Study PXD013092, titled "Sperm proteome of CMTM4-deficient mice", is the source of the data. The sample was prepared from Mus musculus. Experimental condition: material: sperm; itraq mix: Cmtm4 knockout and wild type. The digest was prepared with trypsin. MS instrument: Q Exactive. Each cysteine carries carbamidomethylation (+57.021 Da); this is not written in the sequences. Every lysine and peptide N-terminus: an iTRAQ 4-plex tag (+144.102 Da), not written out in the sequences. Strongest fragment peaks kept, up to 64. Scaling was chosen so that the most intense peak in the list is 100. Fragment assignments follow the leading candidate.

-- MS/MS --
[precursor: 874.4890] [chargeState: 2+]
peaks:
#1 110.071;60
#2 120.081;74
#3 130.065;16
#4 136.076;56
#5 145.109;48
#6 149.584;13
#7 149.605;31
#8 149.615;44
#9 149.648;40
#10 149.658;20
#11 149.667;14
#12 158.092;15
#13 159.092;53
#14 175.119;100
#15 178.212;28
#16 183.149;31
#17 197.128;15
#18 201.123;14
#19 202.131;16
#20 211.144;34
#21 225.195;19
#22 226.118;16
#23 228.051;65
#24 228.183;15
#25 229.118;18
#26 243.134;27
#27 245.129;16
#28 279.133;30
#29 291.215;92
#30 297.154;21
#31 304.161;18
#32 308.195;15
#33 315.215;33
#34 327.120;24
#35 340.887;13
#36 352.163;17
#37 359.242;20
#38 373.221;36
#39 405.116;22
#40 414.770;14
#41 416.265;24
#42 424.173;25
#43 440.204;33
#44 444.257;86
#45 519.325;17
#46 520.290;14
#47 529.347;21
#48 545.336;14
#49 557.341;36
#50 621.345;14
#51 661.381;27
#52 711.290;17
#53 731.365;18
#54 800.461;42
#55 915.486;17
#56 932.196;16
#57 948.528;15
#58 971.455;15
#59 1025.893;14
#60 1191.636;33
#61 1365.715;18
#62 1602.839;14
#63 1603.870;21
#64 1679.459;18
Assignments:
175.12: y1 +R
800.46: y7
915.49: y8 +D
1191.64: y10 +YL
202.13: b1 +G
315.22: b2 +L
444.26: b3 +E
557.34: b4 +L
158.09: y1-NH3
416.27: a3
529.35: a4
136.08: immonium Y
145.11: cleaved tag
Best match: GLELYLDLLSQPSR
Probability correct: 99%
Modified residues: only the fixed ones
Formula: C76[13C]3H130N19[15N]O24
Calculated mass: 1746.9638 Da
Error: -0.2 ppm
Bonds covered: 7 of 13
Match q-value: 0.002
Organism: Mus musculus
Residues the ladder does not order: Y5-L6, L8-S13